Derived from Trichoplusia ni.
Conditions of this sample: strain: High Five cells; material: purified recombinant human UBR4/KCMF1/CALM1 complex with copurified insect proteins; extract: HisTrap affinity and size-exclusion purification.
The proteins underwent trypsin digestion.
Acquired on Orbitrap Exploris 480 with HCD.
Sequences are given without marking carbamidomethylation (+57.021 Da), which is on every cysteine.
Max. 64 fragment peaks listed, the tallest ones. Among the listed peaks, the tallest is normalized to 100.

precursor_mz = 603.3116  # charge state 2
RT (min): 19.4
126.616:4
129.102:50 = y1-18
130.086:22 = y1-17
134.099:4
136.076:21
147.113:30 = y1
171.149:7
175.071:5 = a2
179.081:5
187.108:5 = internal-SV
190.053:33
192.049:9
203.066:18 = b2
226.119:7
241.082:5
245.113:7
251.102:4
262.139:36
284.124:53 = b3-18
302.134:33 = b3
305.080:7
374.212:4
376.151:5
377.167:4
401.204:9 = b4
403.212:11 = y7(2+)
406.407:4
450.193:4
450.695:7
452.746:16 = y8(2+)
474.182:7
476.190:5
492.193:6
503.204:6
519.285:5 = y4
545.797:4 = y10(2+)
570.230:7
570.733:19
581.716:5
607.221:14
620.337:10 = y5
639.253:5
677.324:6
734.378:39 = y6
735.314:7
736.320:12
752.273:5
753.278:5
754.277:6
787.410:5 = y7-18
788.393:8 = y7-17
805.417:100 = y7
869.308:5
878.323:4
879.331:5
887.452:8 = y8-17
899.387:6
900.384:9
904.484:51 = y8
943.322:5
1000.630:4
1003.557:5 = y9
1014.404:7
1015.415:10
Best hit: DSVVANTERSK, confident, 99%
Modified residues: none | Intensity explained: 59% | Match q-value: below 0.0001 | Precursor neutral mass: 1204.609 Da | Residues the ladder does not order: E8-S10